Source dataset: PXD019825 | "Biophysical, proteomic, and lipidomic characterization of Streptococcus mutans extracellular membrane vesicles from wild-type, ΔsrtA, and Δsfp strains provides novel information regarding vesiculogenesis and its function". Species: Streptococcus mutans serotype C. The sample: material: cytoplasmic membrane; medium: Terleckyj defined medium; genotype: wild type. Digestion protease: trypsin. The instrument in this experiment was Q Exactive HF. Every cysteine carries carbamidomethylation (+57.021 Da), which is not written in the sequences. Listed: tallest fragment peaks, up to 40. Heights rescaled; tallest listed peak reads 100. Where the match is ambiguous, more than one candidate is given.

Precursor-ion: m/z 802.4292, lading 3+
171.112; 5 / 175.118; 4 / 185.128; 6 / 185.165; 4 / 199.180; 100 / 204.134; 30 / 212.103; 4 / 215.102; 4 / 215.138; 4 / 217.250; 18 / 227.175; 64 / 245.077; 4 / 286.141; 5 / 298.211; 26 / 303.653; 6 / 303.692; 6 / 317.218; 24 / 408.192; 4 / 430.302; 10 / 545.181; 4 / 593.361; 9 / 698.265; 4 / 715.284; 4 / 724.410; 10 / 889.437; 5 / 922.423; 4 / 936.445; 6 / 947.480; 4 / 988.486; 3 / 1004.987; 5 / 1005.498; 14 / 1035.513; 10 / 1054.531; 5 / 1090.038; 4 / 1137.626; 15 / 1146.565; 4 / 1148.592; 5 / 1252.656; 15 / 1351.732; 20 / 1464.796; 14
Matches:
1. LIAVDENGEIVDGDKIMYIIGK (prob. 99%)
Chemical formula: C107H177N25O35S
Error: +4.1 ppm
Matched intensity: 79%
Bond coverage: 13 of 21
Neutral mass: 2404.266 Da
Matched peaks: 171.112 AV internal | 185.128 IA internal | 199.180 a2 | 204.134 y2 | 215.102 VD internal | 227.175 b2 | 245.077 DE internal | 286.141 AVD internal | 298.211 b3 | 317.218 y3 | 408.192 IMY internal | 430.302 y4 | 593.361 y5 | 724.410 y6 | 947.480 y17^2+ | 988.486 b18^2+ | 1004.987 y18^2+ | 1054.531 b10 | 1090.038 y20^2+ | 1137.626 y10 | 1252.656 y11 | 1351.732 y12 | 1464.796 y13